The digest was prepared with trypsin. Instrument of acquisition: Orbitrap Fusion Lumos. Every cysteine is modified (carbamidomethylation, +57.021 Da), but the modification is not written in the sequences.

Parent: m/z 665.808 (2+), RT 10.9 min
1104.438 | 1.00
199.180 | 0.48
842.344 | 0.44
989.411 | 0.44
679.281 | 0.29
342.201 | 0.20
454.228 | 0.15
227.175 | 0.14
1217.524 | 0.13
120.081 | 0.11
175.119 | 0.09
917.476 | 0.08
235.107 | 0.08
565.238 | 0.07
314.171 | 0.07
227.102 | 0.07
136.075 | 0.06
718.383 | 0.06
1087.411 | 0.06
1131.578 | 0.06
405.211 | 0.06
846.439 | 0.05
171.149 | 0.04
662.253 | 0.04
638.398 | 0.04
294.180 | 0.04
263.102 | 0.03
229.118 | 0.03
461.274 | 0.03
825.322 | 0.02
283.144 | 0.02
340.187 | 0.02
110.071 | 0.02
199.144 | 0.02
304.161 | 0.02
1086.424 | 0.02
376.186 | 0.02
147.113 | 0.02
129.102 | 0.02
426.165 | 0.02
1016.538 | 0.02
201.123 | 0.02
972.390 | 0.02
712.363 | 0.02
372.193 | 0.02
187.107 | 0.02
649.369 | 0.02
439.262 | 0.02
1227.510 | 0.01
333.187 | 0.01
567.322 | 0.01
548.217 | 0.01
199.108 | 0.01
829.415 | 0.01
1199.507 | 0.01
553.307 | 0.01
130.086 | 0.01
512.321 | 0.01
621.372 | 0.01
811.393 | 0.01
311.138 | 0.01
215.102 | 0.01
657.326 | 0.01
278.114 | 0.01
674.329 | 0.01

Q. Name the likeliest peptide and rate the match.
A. {"LLDFYNCTER": 0.99}

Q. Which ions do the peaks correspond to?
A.
- y8, 1104.438
- a2, 199.180
- y6, 842.344
- y7, 989.411
- y5, 679.281
- b3, 342.201
- b2, 227.175
- y9, 1217.524
- Imm-F, 120.081
- y1, 175.119
- int DF-CO, 235.107
- y4, 565.238
- Imm-Y, 136.075
- y8-NH3, 1087.411
- y3, 405.211
- y5-NH3, 662.253
- int DF, 263.102
- int LD, 229.118
- y6-NH3, 825.322
- int FY-CO, 283.144
- y2, 304.161
- y8-H2O, 1086.424
- int LDF, 376.186
- int DFY, 426.165
- int LD-CO, 201.123
- y7-NH3, 972.390
- y4-NH3, 548.217
- y9-H2O, 1199.507
- int FY, 311.138
- int YN, 278.114

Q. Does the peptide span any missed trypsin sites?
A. Count: 0.

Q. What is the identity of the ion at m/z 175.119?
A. Peak m/z 175.119 -> y1: the last residue (R), charge 1+.

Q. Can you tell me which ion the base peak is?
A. The annotation at m/z 1104.438 is y8, which stands for the last 8 residues (DFYNCTER), charge 1+.